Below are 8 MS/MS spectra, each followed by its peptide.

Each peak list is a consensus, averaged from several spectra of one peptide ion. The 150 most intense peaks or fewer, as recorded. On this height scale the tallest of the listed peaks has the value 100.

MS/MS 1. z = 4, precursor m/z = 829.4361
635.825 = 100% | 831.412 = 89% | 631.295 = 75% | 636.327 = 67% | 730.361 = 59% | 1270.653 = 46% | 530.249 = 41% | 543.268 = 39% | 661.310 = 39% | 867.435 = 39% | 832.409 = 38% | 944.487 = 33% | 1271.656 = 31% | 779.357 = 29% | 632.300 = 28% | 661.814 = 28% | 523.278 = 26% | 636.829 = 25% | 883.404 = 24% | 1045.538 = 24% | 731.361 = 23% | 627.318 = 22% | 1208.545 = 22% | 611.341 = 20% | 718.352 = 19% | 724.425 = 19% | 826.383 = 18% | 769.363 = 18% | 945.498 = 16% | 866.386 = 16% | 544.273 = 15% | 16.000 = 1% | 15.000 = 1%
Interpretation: LVNESPEGGPGGNILGQLAAAVPQTLTVTPEER [0.90]
Bonds covered: 12 of 32
Fragment assignments: 523.278 -> y9(2+), 530.249 -> y4, 543.268 -> b5, 544.273 -> b5+i, 627.318 -> y11-17(2+), 631.295 -> y5, 632.300 -> y5+i, 635.825 -> y11(2+), 636.327 -> y11(2+)+i, 636.829 -> y11(2+)+2i, 730.361 -> y6, 731.361 -> y6+i, 769.363 -> b7, 826.383 -> b8, 831.412 -> y7, 832.409 -> y7+i, 866.386 -> b9-17, 883.404 -> b9, 944.487 -> y8, 945.498 -> y8+i, 1045.538 -> y9, 1208.545 -> b13, 1270.653 -> y11, 1271.656 -> y11+i

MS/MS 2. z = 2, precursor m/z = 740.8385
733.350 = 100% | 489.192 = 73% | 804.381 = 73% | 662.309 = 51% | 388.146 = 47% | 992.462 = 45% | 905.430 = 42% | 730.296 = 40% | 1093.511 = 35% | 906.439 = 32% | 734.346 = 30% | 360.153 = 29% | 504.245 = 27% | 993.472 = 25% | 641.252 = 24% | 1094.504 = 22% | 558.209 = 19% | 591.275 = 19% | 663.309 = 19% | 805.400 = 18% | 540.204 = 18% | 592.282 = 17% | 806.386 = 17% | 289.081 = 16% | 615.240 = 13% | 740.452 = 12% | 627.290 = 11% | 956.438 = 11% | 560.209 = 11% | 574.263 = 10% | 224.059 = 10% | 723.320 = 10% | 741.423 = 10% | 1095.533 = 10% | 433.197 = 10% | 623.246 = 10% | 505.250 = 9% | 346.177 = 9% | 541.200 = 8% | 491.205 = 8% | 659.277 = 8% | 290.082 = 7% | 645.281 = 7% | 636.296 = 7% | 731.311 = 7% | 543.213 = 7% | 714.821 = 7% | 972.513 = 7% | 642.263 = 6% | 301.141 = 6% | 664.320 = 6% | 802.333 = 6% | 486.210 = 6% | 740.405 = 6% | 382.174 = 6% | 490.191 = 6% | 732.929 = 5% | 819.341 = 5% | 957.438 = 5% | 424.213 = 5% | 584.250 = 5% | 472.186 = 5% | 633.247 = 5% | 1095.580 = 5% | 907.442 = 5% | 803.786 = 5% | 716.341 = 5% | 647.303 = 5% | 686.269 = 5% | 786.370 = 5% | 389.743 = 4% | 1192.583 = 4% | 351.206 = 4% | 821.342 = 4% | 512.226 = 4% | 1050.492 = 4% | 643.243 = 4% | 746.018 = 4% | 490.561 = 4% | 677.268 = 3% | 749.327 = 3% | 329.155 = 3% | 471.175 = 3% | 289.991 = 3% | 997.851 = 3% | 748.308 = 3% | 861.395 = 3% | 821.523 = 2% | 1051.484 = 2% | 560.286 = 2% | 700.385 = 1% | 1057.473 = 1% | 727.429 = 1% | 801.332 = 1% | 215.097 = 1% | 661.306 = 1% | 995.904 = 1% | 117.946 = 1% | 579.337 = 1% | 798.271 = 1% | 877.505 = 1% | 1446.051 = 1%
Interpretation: (ac)-MDVTSTAAASASGGGR [0.99]
Bonds covered: 10 of 15
Fragment assignments: 215.097 -> int DV, 289.081 -> b2, 290.082 -> b2+i, 301.141 -> int AAAS, 329.155 -> y4-17, 346.177 -> y4, 360.153 -> a3, 388.146 -> b3, 471.175 -> b4-18, 489.192 -> b4, 490.191 -> b4+i, 504.245 -> y6, 505.250 -> y6+i, 558.209 -> b5-18, 591.275 -> y7, 645.281 -> y8-17, 662.309 -> y8, 663.309 -> y8+i, 664.320 -> y8+2i, 677.268 -> b6, 730.296 -> b7-18, 731.311 -> b7-18+i, 733.350 -> y9, 734.346 -> y9+i, 748.308 -> b7, 786.370 -> y10-18, 801.332 -> b8-18, 804.381 -> y10, 819.341 -> b8, 905.430 -> y11, 906.439 -> y11+i, 907.442 -> y11+2i, 992.462 -> y12, 993.472 -> y12+i, 1093.511 -> y13, 1094.504 -> y13+i, 1192.583 -> y14

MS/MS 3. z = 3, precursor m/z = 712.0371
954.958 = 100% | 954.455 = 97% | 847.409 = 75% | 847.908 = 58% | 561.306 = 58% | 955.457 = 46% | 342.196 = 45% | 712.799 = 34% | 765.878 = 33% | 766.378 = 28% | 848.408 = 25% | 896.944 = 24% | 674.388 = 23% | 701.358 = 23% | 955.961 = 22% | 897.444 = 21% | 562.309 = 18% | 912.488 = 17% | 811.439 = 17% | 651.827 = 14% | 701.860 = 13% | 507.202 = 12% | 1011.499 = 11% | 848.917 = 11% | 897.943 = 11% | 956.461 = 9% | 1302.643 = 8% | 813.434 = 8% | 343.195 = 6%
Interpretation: LIDVYEVQDFTHLPFAAR [0.99]
Bonds covered: 10 of 17
Fragment assignments: 342.196 -> b3, 343.195 -> b3+i, 507.202 -> int DVYE, 561.306 -> y5, 562.309 -> y5+i, 651.827 -> y11(2+), 674.388 -> y6, 701.358 -> y12(2+), 701.860 -> y12(2+)+i, 765.878 -> y13(2+), 766.378 -> y13(2+)+i, 811.439 -> y7, 847.409 -> y14(2+), 847.908 -> y14(2+)+i, 848.408 -> y14(2+)+2i, 848.917 -> y14(2+)+3i, 896.944 -> y15(2+), 897.444 -> y15(2+)+i, 897.943 -> y15(2+)+2i, 912.488 -> y8, 954.455 -> y16(2+), 954.958 -> y16(2+)+i, 955.457 -> y16(2+)+2i, 955.961 -> y16(2+)+3i, 1302.643 -> y11

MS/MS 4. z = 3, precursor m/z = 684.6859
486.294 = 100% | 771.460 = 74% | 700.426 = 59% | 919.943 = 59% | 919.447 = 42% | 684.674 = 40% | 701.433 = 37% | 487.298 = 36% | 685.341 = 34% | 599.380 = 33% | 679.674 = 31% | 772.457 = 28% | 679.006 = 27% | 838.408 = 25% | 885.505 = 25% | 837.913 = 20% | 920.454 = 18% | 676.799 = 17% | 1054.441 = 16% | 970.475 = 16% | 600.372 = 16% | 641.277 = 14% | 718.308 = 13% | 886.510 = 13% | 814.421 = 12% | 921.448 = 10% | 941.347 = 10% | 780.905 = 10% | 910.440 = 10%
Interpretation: LTYDGKESC(cam)LNATIPTIR [0.90]
Bonds covered: 8 of 17
Fragment assignments: 486.294 -> y4, 487.298 -> y4+i, 599.380 -> y5, 641.277 -> b11(2+), 676.799 -> b12(2+), 679.006 -> p-17(3+), 684.674 -> p(3+), 700.426 -> y6, 701.433 -> y6+i, 718.308 -> b13-18(2+), 771.460 -> y7, 772.457 -> y7+i, 837.913 -> y15(2+), 838.408 -> y15(2+)+i, 885.505 -> y8, 886.510 -> y8+i, 910.440 -> y16-18(2+), 919.447 -> y16(2+), 919.943 -> y16(2+)+i, 920.454 -> y16(2+)+2i, 1054.441 -> b9

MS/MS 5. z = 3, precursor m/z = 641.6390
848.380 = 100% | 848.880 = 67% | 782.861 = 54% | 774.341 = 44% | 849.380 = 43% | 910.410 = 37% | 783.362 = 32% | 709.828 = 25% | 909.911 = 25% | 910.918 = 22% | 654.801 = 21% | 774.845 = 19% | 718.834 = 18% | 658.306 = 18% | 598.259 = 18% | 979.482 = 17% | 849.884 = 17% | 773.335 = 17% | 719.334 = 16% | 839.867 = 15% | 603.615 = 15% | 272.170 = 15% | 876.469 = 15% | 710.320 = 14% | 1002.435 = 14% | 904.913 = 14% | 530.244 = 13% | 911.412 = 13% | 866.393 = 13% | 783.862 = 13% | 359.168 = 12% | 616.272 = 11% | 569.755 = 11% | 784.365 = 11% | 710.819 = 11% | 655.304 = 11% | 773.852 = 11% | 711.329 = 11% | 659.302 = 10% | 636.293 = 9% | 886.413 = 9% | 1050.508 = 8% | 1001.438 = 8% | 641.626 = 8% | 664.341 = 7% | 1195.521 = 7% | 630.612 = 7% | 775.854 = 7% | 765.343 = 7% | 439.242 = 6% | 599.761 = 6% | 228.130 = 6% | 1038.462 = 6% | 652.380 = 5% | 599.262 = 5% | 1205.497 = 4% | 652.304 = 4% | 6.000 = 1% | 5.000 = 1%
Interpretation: NLMQQLGHDLDQEEPR [0.99]
Bonds covered: 13 of 15
Fragment assignments: 228.130 -> b2, 272.170 -> y2, 359.168 -> b3, 530.244 -> y4, 569.755 -> y9(2+), 598.259 -> y10(2+), 603.615 -> y15(3+), 641.626 -> p(3+), 654.801 -> y11(2+), 655.304 -> y11(2+)+i, 658.306 -> y5, 659.302 -> y5+i, 709.828 -> y12-18(2+), 710.320 -> y12-17(2+), 710.819 -> y12-17(2+)+i, 711.329 -> y12-17(2+)+2i, 718.834 -> y12(2+), 719.334 -> y12(2+)+i, 773.335 -> y6, 773.852 -> y13-18(2+), 774.341 -> y13-17(2+), 774.845 -> y13-17(2+)+i, 782.861 -> y13(2+), 783.362 -> y13(2+)+i, 783.862 -> y13(2+)+2i, 784.365 -> y13(2+)+3i, 839.867 -> y14-17(2+), 848.380 -> y14(2+), 848.880 -> y14(2+)+i, 849.380 -> y14(2+)+2i, 849.884 -> y14(2+)+3i, 866.393 -> b15-17(2+), 886.413 -> y7, 904.913 -> y15(2+), 1001.438 -> y8, 1195.521 -> y10

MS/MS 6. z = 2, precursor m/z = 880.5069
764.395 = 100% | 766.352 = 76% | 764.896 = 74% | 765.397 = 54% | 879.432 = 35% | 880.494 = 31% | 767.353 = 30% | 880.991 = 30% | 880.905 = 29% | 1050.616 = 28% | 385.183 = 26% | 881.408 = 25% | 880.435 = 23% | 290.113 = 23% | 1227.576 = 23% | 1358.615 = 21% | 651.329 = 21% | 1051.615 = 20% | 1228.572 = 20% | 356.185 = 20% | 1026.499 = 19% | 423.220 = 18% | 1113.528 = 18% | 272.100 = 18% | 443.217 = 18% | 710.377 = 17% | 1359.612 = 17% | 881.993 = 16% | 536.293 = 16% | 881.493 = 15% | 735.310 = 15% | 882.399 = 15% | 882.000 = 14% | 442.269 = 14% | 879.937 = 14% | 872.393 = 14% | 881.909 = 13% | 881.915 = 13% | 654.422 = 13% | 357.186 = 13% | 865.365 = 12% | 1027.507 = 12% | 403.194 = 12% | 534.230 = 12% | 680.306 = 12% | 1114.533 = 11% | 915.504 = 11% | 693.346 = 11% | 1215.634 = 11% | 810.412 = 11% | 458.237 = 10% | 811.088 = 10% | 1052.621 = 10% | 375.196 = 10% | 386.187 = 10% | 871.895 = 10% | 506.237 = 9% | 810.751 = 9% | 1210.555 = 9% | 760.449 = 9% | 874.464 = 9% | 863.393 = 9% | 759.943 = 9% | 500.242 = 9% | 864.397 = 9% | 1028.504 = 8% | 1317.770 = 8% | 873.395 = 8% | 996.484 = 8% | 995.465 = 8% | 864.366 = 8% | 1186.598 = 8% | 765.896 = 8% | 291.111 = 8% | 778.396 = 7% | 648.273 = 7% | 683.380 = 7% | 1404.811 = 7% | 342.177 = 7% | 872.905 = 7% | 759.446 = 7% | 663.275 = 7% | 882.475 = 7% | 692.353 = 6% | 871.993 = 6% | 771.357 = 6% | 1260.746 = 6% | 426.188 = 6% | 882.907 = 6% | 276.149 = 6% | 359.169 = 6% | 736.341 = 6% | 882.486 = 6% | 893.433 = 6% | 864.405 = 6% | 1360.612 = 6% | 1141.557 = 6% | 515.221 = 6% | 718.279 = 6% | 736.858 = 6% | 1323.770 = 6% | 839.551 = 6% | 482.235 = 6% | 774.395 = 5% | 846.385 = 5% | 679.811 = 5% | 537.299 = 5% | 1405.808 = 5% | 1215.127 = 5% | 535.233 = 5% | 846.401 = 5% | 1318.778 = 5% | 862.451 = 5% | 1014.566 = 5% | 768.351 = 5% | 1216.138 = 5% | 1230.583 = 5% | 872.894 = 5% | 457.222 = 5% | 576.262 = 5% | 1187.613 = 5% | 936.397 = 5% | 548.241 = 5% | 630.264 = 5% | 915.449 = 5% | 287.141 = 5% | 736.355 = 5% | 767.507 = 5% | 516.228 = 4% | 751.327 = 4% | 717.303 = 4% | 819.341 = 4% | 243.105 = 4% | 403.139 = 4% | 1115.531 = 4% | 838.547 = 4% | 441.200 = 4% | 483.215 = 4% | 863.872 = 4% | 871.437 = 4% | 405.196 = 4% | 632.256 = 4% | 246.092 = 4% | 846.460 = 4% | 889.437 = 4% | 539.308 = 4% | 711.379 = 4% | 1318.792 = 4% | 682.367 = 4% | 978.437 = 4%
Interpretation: NQLSGPIPDALLVGLPR [0.99]
Bonds covered: 9 of 16
Fragment assignments: 243.105 -> b2, 356.185 -> b3, 426.188 -> b4-17, 442.269 -> y4, 443.217 -> b4, 482.235 -> b5-18, 483.215 -> b5-17, 500.242 -> b5, 654.422 -> y6, 692.353 -> b7-18, 693.346 -> b7-17, 710.377 -> b7, 711.379 -> b7+i, 759.446 -> y15(2+), 759.943 -> y15(2+)+i, 760.449 -> y15(2+)+2i, 767.507 -> y7, 838.547 -> y8, 871.993 -> p-17(2+), 880.494 -> p(2+), 880.991 -> p(2+)+i, 881.493 -> p(2+)+2i, 881.993 -> p(2+)+3i, 1050.616 -> y10, 1051.615 -> y10+i, 1052.621 -> y10+2i, 1260.746 -> y12, 1317.770 -> y13, 1318.778 -> y13+i, 1318.792 -> y13+i, 1404.811 -> y14, 1405.808 -> y14+i

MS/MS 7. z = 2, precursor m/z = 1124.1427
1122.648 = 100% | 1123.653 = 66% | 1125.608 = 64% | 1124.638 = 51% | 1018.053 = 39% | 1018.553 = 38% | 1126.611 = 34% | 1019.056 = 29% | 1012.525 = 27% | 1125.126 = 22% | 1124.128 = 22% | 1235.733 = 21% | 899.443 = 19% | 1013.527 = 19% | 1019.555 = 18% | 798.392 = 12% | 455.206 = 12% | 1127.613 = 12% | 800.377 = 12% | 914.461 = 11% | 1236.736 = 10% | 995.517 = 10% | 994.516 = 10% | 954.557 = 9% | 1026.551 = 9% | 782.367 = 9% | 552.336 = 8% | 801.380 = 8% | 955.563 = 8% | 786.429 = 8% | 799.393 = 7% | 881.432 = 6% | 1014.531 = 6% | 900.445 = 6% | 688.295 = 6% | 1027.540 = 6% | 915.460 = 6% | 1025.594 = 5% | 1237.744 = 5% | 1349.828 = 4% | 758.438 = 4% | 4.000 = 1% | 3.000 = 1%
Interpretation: LVPELDMTLLPAPVLAVQATR [0.90]
Bonds covered: 8 of 20
Fragment assignments: 455.206 -> int PELD, 552.336 -> b5, 758.438 -> y7, 798.392 -> b7, 799.393 -> b7+i, 881.432 -> b8-18, 899.443 -> b8, 900.445 -> b8+i, 954.557 -> y9, 955.563 -> y9+i, 994.516 -> b9-18, 995.517 -> b9-18+i, 1012.525 -> b9, 1013.527 -> b9+i, 1014.531 -> b9+2i, 1018.053 -> y19(2+), 1018.553 -> y19(2+)+i, 1019.056 -> y19(2+)+2i, 1019.555 -> y19(2+)+3i, 1025.594 -> y10, 1124.128 -> p(2+), 1124.638 -> p(2+)+i, 1125.126 -> p(2+)+2i, 1235.733 -> y12, 1236.736 -> y12+i, 1237.744 -> y12+2i

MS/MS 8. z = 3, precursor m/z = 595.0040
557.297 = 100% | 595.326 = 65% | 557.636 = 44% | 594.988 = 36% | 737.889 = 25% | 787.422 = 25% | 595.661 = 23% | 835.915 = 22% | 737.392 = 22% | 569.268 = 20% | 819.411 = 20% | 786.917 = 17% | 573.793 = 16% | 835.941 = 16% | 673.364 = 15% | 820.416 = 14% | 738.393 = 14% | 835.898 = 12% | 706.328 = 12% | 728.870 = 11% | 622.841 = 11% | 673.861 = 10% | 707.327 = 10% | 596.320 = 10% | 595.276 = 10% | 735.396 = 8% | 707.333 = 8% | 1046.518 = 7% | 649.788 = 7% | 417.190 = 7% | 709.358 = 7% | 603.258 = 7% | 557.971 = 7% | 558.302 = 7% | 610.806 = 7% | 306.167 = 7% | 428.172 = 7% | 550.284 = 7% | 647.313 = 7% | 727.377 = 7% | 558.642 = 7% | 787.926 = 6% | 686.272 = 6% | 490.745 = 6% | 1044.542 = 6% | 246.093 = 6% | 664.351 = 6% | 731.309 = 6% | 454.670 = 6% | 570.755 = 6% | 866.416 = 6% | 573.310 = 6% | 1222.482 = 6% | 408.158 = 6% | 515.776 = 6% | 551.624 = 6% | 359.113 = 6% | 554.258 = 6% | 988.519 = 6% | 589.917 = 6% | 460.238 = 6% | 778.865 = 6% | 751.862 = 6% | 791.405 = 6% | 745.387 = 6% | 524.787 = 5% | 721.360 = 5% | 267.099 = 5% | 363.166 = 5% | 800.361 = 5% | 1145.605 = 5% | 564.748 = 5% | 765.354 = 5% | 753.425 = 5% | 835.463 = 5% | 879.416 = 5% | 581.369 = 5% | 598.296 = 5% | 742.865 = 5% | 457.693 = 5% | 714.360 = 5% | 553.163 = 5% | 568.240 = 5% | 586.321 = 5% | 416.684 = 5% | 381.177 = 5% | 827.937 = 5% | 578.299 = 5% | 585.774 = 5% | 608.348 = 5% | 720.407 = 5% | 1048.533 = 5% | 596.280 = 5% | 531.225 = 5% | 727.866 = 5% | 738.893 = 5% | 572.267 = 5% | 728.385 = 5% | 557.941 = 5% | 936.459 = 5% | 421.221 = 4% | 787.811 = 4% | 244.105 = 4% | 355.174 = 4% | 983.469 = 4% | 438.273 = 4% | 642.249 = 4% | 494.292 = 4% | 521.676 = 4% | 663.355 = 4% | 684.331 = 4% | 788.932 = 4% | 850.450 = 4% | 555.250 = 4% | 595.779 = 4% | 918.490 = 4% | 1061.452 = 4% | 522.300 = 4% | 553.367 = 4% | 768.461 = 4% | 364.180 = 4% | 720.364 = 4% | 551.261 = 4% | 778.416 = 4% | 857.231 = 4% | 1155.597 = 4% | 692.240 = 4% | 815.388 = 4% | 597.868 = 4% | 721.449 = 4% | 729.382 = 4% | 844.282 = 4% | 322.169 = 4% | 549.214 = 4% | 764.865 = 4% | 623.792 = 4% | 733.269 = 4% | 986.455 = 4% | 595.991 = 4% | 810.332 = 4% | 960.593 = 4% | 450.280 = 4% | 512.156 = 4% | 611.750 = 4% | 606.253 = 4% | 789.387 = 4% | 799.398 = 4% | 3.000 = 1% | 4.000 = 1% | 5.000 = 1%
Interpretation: LPVQTVVQVLHHEQR [0.99]
Bonds covered: 11 of 14
Fragment assignments: 438.273 -> b4, 522.300 -> b5-17, 551.261 -> y4-18, 557.297 -> y14(3+), 557.636 -> y14(3+)+i, 557.971 -> y14(3+)+2i, 558.302 -> y14(3+)+3i, 569.268 -> y4, 573.310 -> y9(2+), 622.841 -> y10(2+), 664.351 -> y11-18(2+), 673.364 -> y11(2+), 673.861 -> y11(2+)+i, 706.328 -> y5, 707.327 -> y5+i, 707.333 -> y5+i, 720.407 -> b7-17, 728.870 -> y12-17(2+), 729.382 -> y12-17(2+)+i, 737.392 -> y12(2+), 737.889 -> y12(2+)+i, 738.393 -> y12(2+)+2i, 738.893 -> y12(2+)+3i, 778.416 -> y13-17(2+), 786.917 -> y13(2+), 787.422 -> y13(2+)+i, 787.926 -> y13(2+)+2i, 819.411 -> y6, 820.416 -> y6+i, 835.463 -> y14(2+), 918.490 -> y7, 1046.518 -> y8, 1145.605 -> y9

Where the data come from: Sampled organism(s): Zea mays. The technique used to fragment the peptides was CID.